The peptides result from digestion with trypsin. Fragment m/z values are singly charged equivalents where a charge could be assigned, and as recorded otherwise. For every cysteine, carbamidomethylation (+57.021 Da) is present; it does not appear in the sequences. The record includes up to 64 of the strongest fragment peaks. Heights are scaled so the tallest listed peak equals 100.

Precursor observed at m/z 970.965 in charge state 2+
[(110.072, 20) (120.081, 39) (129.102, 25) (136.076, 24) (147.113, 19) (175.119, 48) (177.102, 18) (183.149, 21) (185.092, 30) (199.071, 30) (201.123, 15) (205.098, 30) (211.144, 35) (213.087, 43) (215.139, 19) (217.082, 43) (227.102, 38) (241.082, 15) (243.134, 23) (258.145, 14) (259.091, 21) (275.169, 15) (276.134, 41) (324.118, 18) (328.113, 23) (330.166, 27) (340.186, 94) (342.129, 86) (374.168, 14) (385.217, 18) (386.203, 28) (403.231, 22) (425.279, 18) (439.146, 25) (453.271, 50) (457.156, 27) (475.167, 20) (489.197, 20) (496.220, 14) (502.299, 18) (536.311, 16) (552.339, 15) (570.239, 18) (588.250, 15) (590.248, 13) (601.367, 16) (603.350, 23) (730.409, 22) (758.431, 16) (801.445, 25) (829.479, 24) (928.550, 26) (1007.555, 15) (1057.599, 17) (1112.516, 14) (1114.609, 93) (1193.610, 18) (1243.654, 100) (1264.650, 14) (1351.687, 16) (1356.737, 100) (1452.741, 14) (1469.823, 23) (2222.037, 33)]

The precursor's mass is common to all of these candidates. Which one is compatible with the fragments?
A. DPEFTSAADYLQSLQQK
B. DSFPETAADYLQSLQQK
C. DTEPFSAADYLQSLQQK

A fits best. Totals of matched b and y ions: 13 for A, 7 for B and 10 for C.

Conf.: 0.99
Fragment ions:
* 147.113 = y1
* 275.169 = y2
* 403.231 = y3
* 603.350 = y5
* 1007.555 = y8
* 1193.610 = y10
* 1264.650 = y11
* 1351.687 = y12
* 1452.741 = y13
* 213.087 = b2
* 342.129 = b3
* 489.197 = b4
* 590.248 = b5
* 129.102 = y1-H2O
* 258.145 = y2-NH3
* 385.217 = y3-H2O
* 386.203 = y3-NH3
* 324.118 = b3-H2O
* 185.092 = a2
* 120.081 = imm. F
* 136.076 = imm. Y